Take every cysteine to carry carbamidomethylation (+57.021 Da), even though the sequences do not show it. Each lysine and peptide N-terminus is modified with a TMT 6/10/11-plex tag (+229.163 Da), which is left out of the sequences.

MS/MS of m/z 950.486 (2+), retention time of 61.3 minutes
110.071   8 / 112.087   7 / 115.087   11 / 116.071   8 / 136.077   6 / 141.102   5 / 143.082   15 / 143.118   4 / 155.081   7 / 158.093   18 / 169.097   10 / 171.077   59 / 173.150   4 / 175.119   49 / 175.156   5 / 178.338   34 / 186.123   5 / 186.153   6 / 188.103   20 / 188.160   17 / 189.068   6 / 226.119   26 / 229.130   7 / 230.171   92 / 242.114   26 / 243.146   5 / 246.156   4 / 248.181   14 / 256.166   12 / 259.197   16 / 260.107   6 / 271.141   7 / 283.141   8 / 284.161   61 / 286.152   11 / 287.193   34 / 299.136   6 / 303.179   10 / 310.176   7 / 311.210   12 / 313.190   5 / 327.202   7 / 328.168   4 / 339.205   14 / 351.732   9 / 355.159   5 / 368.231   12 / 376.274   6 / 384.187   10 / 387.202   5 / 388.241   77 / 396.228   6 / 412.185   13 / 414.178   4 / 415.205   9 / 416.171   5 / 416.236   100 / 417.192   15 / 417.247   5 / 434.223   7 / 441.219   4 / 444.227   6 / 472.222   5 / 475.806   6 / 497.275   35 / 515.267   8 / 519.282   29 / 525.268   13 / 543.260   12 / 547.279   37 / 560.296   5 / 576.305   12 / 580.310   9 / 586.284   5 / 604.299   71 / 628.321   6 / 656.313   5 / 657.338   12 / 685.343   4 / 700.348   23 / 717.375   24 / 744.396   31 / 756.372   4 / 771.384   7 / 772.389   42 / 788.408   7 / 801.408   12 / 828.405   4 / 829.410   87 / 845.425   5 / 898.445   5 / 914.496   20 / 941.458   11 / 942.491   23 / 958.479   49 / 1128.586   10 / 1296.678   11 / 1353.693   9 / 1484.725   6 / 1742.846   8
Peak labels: y(1) +R = 175.12; y(2) +A = 246.16; y(3) +G = 303.18; y(4) +M = 434.22; y(7) +P(ox)GL = 717.38; y(8) +A = 788.41; y(9) +G = 845.43; y(10) +P(ox) = 958.48; y(12) +GI = 1128.59; y(14) +PA = 1296.68; y(16) +MG = 1484.73; b(1) +G = 287.19; b(2) +E = 416.24; b(3) +M = 547.28; b(4) +G = 604.30; b(6) +PA = 772.39; b(7) +G = 829.41; b(8) +I = 942.49; y(1)-NH3 = 158.09; y(2)-NH3 = 229.13; y(3)-NH3 = 286.15; y(4)-NH3 = 417.19; y(7)-NH3 = 700.35; y(8)-NH3 = 771.38; y(9)-NH3 = 828.41; y(10)-NH3 = 941.46; b(4)-H2O = 586.28; a(1) = 259.20; a(2) = 388.24; a(3) = 519.28; a(4) = 576.31; a(6) = 744.40; a(8) = 914.50; internal-PA-CO = 141.10; internal-P(ox)G-CO = 143.08; internal-GP = 155.08; internal-PA = 169.10; internal-P(ox)G = 171.08; internal-MG = 189.07; internal-GPA = 226.12; internal-P(ox)GA = 242.11; internal-MGA = 260.11; internal-GPAG = 283.14; internal-GIP(ox) = 284.16; internal-GAP(ox)G = 299.14; internal-PAGI = 339.21; internal-P(ox)GAP(ox) = 355.16; internal-P(ox)GAP(ox)G = 412.19; internal-P(ox)GLM = 415.21; internal-P(ox)GLMG = 472.22; internal-P(ox)GAP(ox)GL = 525.27; internal-P(ox)GLMGA = 543.26; imm R-NH3 = 112.09; tag ion = 230.17
Candidate peptides:
1. GEMGPAGIP(ox)GAP(ox)GLMGAR (60%)
2. GEMGPAGIP(ox)GAPGLM(ox)GAR (35%)
Protein match: Collagen alpha-1(III) chain (COL3A1, P02461) | Neutral mass: 1898.957 Da

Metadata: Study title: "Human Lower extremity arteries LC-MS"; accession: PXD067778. This one is from Homo sapiens. The sample: material: lower extremity artery. The protease here was trypsin. Note that the data were acquired on TripleTOF 5600 with HCD fragmentation.